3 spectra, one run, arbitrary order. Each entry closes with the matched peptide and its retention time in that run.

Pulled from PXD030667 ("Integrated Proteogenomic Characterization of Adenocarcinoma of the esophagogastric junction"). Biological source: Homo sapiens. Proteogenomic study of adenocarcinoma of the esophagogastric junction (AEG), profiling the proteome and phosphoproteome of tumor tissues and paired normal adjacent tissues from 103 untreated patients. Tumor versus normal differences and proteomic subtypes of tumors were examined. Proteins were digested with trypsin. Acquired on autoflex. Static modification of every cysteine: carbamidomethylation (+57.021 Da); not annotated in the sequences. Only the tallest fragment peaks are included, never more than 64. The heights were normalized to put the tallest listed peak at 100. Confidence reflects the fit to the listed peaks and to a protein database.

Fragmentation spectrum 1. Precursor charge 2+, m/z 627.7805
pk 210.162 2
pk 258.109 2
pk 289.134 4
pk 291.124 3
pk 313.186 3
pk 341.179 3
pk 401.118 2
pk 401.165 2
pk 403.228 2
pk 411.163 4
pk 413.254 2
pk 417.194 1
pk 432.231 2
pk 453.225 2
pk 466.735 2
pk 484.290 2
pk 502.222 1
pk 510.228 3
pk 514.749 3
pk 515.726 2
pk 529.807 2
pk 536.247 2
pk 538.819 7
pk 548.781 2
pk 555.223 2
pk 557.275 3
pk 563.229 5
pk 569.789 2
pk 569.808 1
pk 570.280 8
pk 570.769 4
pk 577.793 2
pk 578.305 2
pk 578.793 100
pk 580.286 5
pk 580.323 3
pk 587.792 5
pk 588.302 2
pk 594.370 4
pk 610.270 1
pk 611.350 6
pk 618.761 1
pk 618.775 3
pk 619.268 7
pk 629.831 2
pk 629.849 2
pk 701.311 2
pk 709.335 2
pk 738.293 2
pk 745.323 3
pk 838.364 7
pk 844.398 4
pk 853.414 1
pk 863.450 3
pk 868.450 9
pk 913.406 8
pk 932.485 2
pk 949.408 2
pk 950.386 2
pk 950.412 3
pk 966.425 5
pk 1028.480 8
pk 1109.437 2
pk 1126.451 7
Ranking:
1. KCQEQAVS(ph)PK: 99%
Fragment ions:
pk 210.162 2 = ?
pk 258.109 2 = internal-QE
pk 289.134 4 = b2+
pk 291.124 3 = ?
pk 313.186 3 = y3-H3PO4+
pk 341.179 3 = ?
pk 401.118 2 = ?
pk 401.165 2 = ?
pk 403.228 2 = ?
pk 411.163 4 = y3+
pk 413.254 2 = ?
pk 417.194 1 = b3+
pk 432.231 2 = ?
pk 453.225 2 = ?
pk 466.735 2 = ?
pk 484.290 2 = ?
pk 502.222 1 = ?
pk 510.228 3 = y4+
pk 514.749 3 = y9-H3PO4++
pk 515.726 2 = ?
pk 529.807 2 = ?
pk 536.247 2 = ?
pk 538.819 7 = ?
pk 548.781 2 = ?
pk 555.223 2 = y9-NH3++
pk 557.275 3 = ?
pk 563.229 5 = ?
pk 569.789 2 = ?
pk 569.808 1 = ?
pk 570.280 8 = ?
pk 570.769 4 = ?
pk 577.793 2 = ?
pk 578.305 2 = ?
pk 578.793 100 = prec-H3PO4++
pk 580.286 5 = ?
pk 580.323 3 = ?
pk 587.792 5 = ?
pk 588.302 2 = ?
pk 594.370 4 = ?
pk 610.270 1 = ?
pk 611.350 6 = y6-H3PO4+
pk 618.761 1 = ?
pk 618.775 3 = prec-H2O++
pk 619.268 7 = prec-NH3++
pk 629.831 2 = ?
pk 629.849 2 = ?
pk 701.311 2 = ?
pk 709.335 2 = y6+
pk 738.293 2 = ?
pk 745.323 3 = b6+
pk 838.364 7 = y7+
pk 844.398 4 = b7+
pk 853.414 1 = ?
pk 863.450 3 = ?
pk 868.450 9 = y8-H3PO4+
pk 913.406 8 = b8-H3PO4+
pk 932.485 2 = ?
pk 949.408 2 = y8-NH3+
pk 950.386 2 = ?
pk 950.412 3 = ?
pk 966.425 5 = y8+
pk 1028.480 8 = y9-H3PO4+
pk 1109.437 2 = y9-NH3+
pk 1126.451 7 = y9+
Elution time: 8.7 minutes

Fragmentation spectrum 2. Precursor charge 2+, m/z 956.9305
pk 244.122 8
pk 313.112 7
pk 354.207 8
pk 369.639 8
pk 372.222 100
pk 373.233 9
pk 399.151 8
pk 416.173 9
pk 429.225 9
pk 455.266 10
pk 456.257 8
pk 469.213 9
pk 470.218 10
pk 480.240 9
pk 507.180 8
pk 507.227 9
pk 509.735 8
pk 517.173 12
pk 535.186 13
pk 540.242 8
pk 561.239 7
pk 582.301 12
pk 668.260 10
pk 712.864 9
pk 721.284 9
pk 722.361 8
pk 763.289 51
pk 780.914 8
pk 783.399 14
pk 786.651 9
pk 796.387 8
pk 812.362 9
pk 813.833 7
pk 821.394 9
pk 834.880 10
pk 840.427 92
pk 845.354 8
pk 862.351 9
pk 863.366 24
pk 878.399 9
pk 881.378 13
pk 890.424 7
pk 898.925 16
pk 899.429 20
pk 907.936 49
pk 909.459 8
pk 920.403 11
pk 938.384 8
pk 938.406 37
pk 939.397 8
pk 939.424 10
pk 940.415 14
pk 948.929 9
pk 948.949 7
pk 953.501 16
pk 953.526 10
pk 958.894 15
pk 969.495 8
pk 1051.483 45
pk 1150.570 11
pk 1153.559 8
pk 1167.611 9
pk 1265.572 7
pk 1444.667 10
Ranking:
1. ASDTCLDVIGGRDT(ph)PGAK: 99%
Fragment ions:
pk 244.122 8 = ?
pk 313.112 7 = ?
pk 354.207 8 = ?
pk 369.639 8 = ?
pk 372.222 100 = y4+
pk 373.233 9 = ?
pk 399.151 8 = ?
pk 416.173 9 = ?
pk 429.225 9 = ?
pk 455.266 10 = y5-H3PO4+
pk 456.257 8 = ?
pk 469.213 9 = ?
pk 470.218 10 = ?
pk 480.240 9 = ?
pk 507.180 8 = a5+
pk 507.227 9 = ?
pk 509.735 8 = ?
pk 517.173 12 = b5-H2O+
pk 535.186 13 = b5+
pk 540.242 8 = ?
pk 561.239 7 = ?
pk 582.301 12 = ?
pk 668.260 10 = y6+
pk 712.864 9 = ?
pk 721.284 9 = ?
pk 722.361 8 = ?
pk 763.289 51 = b7+
pk 780.914 8 = ?
pk 783.399 14 = y8-H3PO4+
pk 786.651 9 = ?
pk 796.387 8 = ?
pk 812.362 9 = ?
pk 813.833 7 = ?
pk 821.394 9 = ?
pk 834.880 10 = b17-H3PO4++
pk 840.427 92 = y9-H3PO4+
pk 845.354 8 = ?
pk 862.351 9 = b8+
pk 863.366 24 = y8-H2O+
pk 878.399 9 = ?
pk 881.378 13 = y8+
pk 890.424 7 = ?
pk 898.925 16 = ?
pk 899.429 20 = ?
pk 907.936 49 = prec-H3PO4++
pk 909.459 8 = ?
pk 920.403 11 = y9-H2O+
pk 938.384 8 = ?
pk 938.406 37 = y9+
pk 939.397 8 = ?
pk 939.424 10 = ?
pk 940.415 14 = ?
pk 948.929 9 = ?
pk 948.949 7 = ?
pk 953.501 16 = ?
pk 953.526 10 = y10-H3PO4+
pk 958.894 15 = ?
pk 969.495 8 = ?
pk 1051.483 45 = y10+
pk 1150.570 11 = y11+
pk 1153.559 8 = ?
pk 1167.611 9 = y12-H3PO4+
pk 1265.572 7 = y12+
pk 1444.667 10 = ?
Elution time: 34.1 minutes

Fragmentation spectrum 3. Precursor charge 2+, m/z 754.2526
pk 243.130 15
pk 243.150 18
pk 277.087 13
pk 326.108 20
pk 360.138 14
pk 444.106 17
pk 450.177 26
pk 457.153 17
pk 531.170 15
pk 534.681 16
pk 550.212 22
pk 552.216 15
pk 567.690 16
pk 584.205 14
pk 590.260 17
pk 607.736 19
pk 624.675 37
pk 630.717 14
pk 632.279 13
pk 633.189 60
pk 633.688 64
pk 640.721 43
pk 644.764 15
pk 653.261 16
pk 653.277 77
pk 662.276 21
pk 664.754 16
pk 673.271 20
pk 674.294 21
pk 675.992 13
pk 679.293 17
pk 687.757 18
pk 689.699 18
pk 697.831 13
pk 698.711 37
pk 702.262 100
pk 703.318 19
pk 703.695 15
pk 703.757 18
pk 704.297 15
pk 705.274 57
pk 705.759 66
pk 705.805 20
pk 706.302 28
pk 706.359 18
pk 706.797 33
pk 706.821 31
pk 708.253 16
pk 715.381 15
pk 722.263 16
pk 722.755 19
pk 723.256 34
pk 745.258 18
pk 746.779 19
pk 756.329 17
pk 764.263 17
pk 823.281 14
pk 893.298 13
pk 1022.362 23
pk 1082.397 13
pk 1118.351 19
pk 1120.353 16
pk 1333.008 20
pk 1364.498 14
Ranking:
1. LEM(ox)QS(ph)DEECDR: 99%
Fragment ions:
pk 243.130 15 = b2+
pk 243.150 18 = ?
pk 277.087 13 = ?
pk 326.108 20 = ?
pk 360.138 14 = ?
pk 444.106 17 = ?
pk 450.177 26 = y3+
pk 457.153 17 = ?
pk 531.170 15 = ?
pk 534.681 16 = ?
pk 550.212 22 = ?
pk 552.216 15 = ?
pk 567.690 16 = ?
pk 584.205 14 = y9-H3PO4++
pk 590.260 17 = ?
pk 607.736 19 = ?
pk 624.675 37 = y9-NH3++
pk 630.717 14 = ?
pk 632.279 13 = ?
pk 633.189 60 = y9++
pk 633.688 64 = y9++ isotope
pk 640.721 43 = ?
pk 644.764 15 = ?
pk 653.261 16 = ?
pk 653.277 77 = ?
pk 662.276 21 = ?
pk 664.754 16 = ?
pk 673.271 20 = ?
pk 674.294 21 = ?
pk 675.992 13 = ?
pk 679.293 17 = ?
pk 687.757 18 = ?
pk 689.699 18 = ?
pk 697.831 13 = ?
pk 698.711 37 = ?
pk 702.262 100 = b6-H3PO4+
pk 703.318 19 = ?
pk 703.695 15 = ?
pk 703.757 18 = ?
pk 704.297 15 = ?
pk 705.274 57 = prec-H3PO4++
pk 705.759 66 = ?
pk 705.805 20 = ?
pk 706.302 28 = ?
pk 706.359 18 = ?
pk 706.797 33 = ?
pk 706.821 31 = ?
pk 708.253 16 = y5+
pk 715.381 15 = ?
pk 722.263 16 = ?
pk 722.755 19 = ?
pk 723.256 34 = ?
pk 745.258 18 = prec-H2O++
pk 746.779 19 = ?
pk 756.329 17 = ?
pk 764.263 17 = ?
pk 823.281 14 = y6+
pk 893.298 13 = ?
pk 1022.362 23 = ?
pk 1082.397 13 = ?
pk 1118.351 19 = y8+
pk 1120.353 16 = ?
pk 1333.008 20 = ?
pk 1364.498 14 = ?
Elution time: 13.0 minutes